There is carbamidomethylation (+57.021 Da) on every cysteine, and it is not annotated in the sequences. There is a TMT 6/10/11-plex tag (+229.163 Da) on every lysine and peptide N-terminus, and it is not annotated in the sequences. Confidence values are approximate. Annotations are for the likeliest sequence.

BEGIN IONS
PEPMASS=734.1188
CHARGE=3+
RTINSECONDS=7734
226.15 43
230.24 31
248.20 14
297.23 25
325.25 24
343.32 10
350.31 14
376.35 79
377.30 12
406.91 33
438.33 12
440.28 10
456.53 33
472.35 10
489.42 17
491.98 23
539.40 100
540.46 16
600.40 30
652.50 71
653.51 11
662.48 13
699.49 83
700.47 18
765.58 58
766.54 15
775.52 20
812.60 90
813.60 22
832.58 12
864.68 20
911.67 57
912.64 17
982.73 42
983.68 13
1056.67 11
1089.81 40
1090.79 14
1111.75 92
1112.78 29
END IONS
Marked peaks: y2 539.40, b8 1111.75, b5 812.60, b4 699.49, y1 376.35, y3 652.50, y4 765.58, b6 911.67, b7 982.73, y8 1089.81, b6++ 456.53, b5++ 406.91, b3 600.40, b8 M+1 1112.78, b7++ 491.98, b5 M+1 813.60, y5 864.68, b4 M+1 700.47, b6 M+1 912.64, y2 M+1 540.46, y4 M+1 766.54, b4++ 350.31, y8 M+1 1090.79, b7 M+1 983.68, y1 M+1 377.30, y3 M+1 653.51, b2 472.35, b1 343.32
Sequence: IEQVIVAEPGAVLLYK, 99%
Mods: only the fixed ones
Calculated monoisotopic mass: 2199.3284 Da
Mass error: +2.8 ppm
Explained intensity: 82%
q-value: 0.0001
From protein: Conserved oligomeric Golgi complex subunit 6 (COG6, Q9Y2V7)
Protein's organism: Homo sapiens
Neutral mass: 2199.335 Da
Stretches of unproven order: P9-A11

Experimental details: Organism: Homo sapiens. Digestion: trypsin. Fragment spectra were generated by HCD and measured on Orbitrap Fusion. Fragments were measured at unit resolution, so match them within 0.5 m/z.